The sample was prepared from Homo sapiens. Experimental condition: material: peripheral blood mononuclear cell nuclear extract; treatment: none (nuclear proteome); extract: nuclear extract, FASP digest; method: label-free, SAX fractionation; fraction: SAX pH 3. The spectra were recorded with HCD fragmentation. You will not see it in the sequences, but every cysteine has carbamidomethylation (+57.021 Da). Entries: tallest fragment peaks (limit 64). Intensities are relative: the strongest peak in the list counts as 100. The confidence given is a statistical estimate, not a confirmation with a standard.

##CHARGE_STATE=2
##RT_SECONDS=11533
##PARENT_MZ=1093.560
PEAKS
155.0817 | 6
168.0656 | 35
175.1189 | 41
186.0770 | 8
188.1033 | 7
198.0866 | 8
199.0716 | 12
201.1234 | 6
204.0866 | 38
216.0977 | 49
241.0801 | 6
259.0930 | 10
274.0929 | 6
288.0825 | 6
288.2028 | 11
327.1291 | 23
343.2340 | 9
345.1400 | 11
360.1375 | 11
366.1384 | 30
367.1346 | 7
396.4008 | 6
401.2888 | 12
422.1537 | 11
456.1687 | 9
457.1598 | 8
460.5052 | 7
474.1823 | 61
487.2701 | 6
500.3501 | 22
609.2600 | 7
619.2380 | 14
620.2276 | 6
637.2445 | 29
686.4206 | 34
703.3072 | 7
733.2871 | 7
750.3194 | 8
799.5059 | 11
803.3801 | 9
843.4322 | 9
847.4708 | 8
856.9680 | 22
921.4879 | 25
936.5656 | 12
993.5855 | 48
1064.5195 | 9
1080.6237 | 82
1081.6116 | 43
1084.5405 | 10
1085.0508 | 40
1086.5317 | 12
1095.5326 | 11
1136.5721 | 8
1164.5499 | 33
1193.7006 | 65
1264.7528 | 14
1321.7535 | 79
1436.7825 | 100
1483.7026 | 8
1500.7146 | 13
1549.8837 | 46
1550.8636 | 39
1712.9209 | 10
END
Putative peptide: NTEEYIDGALSGHLGEVLIR - 0.99
Molecular formula: C95H152N26O33 | Monoisotopic mass: 2185.1015 Da | Bond coverage: 17 of 19 | Stretches of unproven order: N1-T2, G15-E16
Labelled peaks: 175.1189 [y1], 188.1033 [a2], 198.0866 [b2-H2O], 199.0716 [b2-NH3], 201.1234 [internal-LS], 216.0977 [b2], 241.0801 [internal-EE-H2O], 259.0930 [internal-EE], 288.2028 [y2], 327.1291 [b3-H2O], 345.1400 [b3], 360.1375 [internal-TEE], 401.2888 [y3], 422.1537 [internal-EEY], 456.1687 [b4-H2O], 457.1598 [b4-NH3], 474.1823 [b4], 500.3501 [y4], 619.2380 [b5-H2O], 620.2276 [b5-NH3], 637.2445 [b5], 686.4206 [y6], 750.3194 [b6], 799.5059 [y7], 856.9680 [y16²⁺], 921.4879 [y17²⁺], 936.5656 [y8], 993.5855 [y9], 1080.6237 [y10], 1084.5405 [prec-H2O²⁺], 1085.0508 [prec-NH3²⁺], 1193.7006 [y11], 1264.7528 [y12], 1321.7535 [y13], 1436.7825 [y14], 1500.7146 [b14], 1549.8837 [y15], 1712.9209 [y16]